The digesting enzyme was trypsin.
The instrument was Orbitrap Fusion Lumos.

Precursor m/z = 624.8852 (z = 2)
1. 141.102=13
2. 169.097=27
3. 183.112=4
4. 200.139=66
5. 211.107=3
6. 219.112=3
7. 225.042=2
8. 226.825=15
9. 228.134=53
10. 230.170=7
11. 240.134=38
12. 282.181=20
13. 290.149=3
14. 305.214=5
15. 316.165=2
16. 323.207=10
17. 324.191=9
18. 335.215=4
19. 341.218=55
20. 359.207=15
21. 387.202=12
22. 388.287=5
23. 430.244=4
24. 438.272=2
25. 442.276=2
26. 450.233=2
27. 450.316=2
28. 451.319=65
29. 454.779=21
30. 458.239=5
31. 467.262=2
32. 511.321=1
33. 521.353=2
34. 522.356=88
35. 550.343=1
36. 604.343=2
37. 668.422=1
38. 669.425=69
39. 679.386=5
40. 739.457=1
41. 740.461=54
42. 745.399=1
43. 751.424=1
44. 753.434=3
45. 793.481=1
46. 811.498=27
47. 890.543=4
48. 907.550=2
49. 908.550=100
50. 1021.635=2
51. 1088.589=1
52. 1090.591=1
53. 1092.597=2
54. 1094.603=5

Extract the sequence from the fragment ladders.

The precursor, m/z 624.8852 with charge state 2+, has neutral mass 1247.756 Da.

The y ladder begins at 19.018 (water plus a proton) and is read from the C-terminus:
y1 451.319: +432.301 = K(+304.21)
y2 522.356: +71.037 = A
y3 669.425: +147.069 = F
y4 740.461: +71.036 = A
y5 811.498: +71.037 = A
y6 908.550: +97.052 = P
y7 1021.635: +113.085 = L/I
Subtracting the last y ion from MH+: 227.13 = a gap that fits A + R, or L/I + N, or Q + V (order open)

b series, reading in from the N-terminus, initial value a proton (1.007):
b2 228.134: +227.127 = a gap that fits A + R, or L/I + N, or Q + V (order open)
b3 341.218: +113.084 = L/I
b4 438.272: +97.054 = P

These steps get as far as [227.127]LPAAFAK[TMTpro], leaving the gaps open. L = Leu or Ile.

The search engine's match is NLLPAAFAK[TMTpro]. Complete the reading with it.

The gap of 227.127 is NL, calculated 227.127.
Calculated mass 1247.756 Da; observed 1247.756 Da.

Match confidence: very high, 99%
Labelled peaks:
141.10	internal PA-28
169.10	internal PA
200.14	a2
211.11	b2-17
219.11	internal AF
228.13	b2
240.13	internal PAA
282.18	internal LPA
290.15	internal AAF
305.21	whole tag
323.21	b3-18
324.19	b3-17
341.22	b3
387.20	internal PAAF
438.27	b4
451.32	y1
454.78	y6(2+)
458.24	internal PAAFA
511.32	y7(2+)
522.36	y2
669.43	y3
740.46	y4
811.50	y5
908.55	y6
1021.64	y7